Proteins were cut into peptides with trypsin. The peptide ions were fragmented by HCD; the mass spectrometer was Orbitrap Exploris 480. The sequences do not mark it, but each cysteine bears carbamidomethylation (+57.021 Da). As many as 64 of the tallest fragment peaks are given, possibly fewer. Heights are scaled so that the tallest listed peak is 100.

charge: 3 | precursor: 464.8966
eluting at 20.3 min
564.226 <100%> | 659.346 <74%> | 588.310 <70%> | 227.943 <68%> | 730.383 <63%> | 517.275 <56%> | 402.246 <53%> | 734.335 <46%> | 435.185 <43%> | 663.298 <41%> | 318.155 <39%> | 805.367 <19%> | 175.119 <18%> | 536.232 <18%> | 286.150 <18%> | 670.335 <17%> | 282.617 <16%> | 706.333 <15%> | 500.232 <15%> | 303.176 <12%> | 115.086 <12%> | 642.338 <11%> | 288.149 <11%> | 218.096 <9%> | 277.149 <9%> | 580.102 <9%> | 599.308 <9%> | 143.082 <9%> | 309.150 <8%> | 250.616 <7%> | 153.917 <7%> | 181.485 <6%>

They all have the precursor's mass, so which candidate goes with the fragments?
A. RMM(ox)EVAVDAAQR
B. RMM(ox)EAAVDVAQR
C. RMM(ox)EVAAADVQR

Option C, RMM(ox)EVAAADVQR. Per candidate, the matched b and y ions number 11 for A, 9 for B and 15 for C.

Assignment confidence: high, 85%
Alternative assignments: RM(ox)MEVAAADVQR, very low, 15%
Assigned peaks for the first candidate: [(564.226, "b4"), (659.346, "y6"), (588.310, "y5"), (730.383, "y7"), (517.275, "y4"), (402.246, "y3"), (734.335, "b6"), (435.185, "b3"), (663.298, "b5"), (805.367, "b7"), (175.119, "y1"), (536.232, "a4"), (286.150, "y2-17"), (670.335, "b6-64"), (282.617, "b4^2+"), (706.333, "a6"), (500.232, "b4-64"), (303.176, "y2"), (115.086, "int. AA-28"), (288.149, "b2"), (218.096, "b3^2+"), (143.082, "int. AA")]